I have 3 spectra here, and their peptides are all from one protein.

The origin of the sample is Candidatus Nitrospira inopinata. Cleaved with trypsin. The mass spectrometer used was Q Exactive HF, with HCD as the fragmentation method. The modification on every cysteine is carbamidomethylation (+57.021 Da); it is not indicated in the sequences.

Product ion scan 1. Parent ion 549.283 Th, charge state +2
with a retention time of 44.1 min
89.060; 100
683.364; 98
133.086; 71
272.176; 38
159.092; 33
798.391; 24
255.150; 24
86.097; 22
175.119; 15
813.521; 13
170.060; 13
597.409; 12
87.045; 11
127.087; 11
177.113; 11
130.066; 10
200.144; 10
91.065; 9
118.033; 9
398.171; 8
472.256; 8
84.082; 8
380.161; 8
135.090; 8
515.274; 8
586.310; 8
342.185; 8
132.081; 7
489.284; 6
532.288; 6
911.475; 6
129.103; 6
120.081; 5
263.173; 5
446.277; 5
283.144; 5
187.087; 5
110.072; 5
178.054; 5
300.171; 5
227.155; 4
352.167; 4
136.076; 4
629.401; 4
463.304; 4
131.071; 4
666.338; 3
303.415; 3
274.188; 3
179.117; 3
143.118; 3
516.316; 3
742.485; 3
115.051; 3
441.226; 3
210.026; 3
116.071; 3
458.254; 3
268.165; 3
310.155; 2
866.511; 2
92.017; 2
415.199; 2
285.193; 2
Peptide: WLDPAGPWR
Match confidence: 0.99
Peak annotations: 175.119: y1; 458.254: y3; 515.274: y4; 586.310: y5; 683.364: y6; 342.185: y6 2+; 798.391: y7; 911.475: y8; 300.171: b2; 415.199: b3; 441.226: y3-NH3; 666.338: y6-NH3; 272.176: a2; 86.097: immonium L/I; 159.092: immonium W

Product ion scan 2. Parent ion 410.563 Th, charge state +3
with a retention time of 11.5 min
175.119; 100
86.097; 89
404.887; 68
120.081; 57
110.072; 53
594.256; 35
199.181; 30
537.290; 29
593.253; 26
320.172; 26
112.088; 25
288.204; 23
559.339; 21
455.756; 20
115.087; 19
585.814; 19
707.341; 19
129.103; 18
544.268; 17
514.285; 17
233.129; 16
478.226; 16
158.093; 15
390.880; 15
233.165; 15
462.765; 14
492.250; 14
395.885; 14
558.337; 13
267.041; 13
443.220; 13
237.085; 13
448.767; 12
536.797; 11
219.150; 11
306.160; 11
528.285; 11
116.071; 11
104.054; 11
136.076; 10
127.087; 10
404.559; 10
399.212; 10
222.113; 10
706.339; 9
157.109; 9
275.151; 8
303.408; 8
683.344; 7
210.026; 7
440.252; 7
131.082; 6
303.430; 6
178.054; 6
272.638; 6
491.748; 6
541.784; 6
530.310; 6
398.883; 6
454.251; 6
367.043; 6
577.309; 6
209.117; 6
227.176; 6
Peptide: RYPLRTHMR
Match confidence: 0.99
Peak annotations: 175.119: y1; 306.160: y2; 443.220: y3; 222.113: y3 2+; 544.268: y4; 272.638: y4 2+; 455.756: y7 2+; 537.290: y8 2+; 320.172: b2; 209.117: b3 2+; 530.310: b4; 462.765: b7 2+; 528.285: b8 2+; 157.109: y1-H2O; 158.093: y1-NH3; 683.344: y5-NH3; 399.212: b3-H2O; 454.251: b7-NH3 2+; 404.559: p-H2O 3+; 404.887: p-NH3 3+; 86.097: immonium L/I; 104.054: immonium M; 110.072: immonium H; 112.088: immonium R-NH3; 136.076: immonium Y

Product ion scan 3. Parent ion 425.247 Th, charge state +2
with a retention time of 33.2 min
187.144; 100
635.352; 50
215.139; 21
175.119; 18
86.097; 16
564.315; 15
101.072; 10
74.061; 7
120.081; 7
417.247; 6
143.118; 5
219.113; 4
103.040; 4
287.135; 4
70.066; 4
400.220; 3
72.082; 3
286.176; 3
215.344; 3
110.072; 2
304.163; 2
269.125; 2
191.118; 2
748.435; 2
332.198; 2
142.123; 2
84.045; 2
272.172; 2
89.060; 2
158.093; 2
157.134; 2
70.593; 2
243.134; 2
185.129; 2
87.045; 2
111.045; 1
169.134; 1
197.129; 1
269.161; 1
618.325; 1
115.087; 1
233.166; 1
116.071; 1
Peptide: TLAFLER
Match confidence: 0.99
Peak annotations: 175.119: y1; 304.163: y2; 417.247: y3; 564.315: y4; 635.352: y5; 748.435: y6; 215.139: b2; 286.176: b3; 158.093: y1-NH3; 287.135: y2-NH3; 400.220: y3-NH3; 618.325: y5-NH3; 197.129: b2-H2O; 74.061: a1; 187.144: a2; 157.134: int. LA-CO; 185.129: int. LA; 191.118: int. AF-CO; 219.113: int. AF; 243.134: int. LE; 332.198: int. LAF; 84.045: immonium E-H2O; 86.097: immonium L/I; 120.081: immonium F

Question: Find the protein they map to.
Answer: OmpA-like domain-containing protein (NITINOP_1832, A0A0S4KR14).